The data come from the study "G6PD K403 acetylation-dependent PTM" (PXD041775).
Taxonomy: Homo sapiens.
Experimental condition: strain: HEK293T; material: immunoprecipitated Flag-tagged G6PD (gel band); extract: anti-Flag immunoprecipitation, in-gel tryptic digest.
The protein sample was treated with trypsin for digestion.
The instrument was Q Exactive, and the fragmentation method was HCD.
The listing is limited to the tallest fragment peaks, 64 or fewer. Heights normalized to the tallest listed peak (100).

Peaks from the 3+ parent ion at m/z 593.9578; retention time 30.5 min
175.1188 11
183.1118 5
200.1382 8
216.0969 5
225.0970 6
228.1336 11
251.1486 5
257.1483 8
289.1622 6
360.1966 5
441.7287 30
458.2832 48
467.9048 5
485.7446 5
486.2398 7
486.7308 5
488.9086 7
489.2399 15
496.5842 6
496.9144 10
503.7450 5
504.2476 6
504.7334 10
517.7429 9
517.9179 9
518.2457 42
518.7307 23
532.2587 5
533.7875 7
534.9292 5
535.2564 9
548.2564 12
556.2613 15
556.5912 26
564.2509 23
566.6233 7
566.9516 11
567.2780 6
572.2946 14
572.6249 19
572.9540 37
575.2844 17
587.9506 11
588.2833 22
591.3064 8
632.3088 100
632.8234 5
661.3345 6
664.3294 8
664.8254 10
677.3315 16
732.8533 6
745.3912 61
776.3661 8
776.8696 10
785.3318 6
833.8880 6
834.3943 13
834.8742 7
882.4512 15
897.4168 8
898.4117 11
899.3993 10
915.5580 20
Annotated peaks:
175.1188 y1+ +R
289.1622 y2+ +N
360.1966 y3+ +A
575.2844 y5+ +SQ
632.3088 y6+ +G
745.3912 y7+ +L
882.4512 y8+ +H
441.7287 y8++
533.7875 y10++ +AL
591.3064 y11++ +N(deam)
664.8254 y12++ +M(ox)
489.2399 y13+++ +H
776.8696 y14++ +S
833.8880 y15++ +N
556.2613 y15+++
228.1336 b2+ +LN
785.3318 b7+
898.4117 b8+ +L
518.2457 b9++ +H
632.8234 y12-CH4SO++
200.1382 a2+
572.6249 prec-CH4SO+++
587.9506 prec-H2O+++
588.2833 prec-NH3+++
216.0969 int. SQ
225.0970 int. SH
251.1486 int. LH
556.5912 y15+++ isotope
572.9540 prec-CH4SO+++ isotope
Possible sequences:
- LNSHM(ox)N(deam)ALHLGSQANR: leaning
- LN(deam)SHM(ox)NALHLGSQANR: doubtful
Protein match: Glucose-6-phosphate 1-dehydrogenase (G6PD, P11413) | Position in protein: 121-136 | Taxon: Homo sapiens | Precursor neutral mass: 1778.852 Da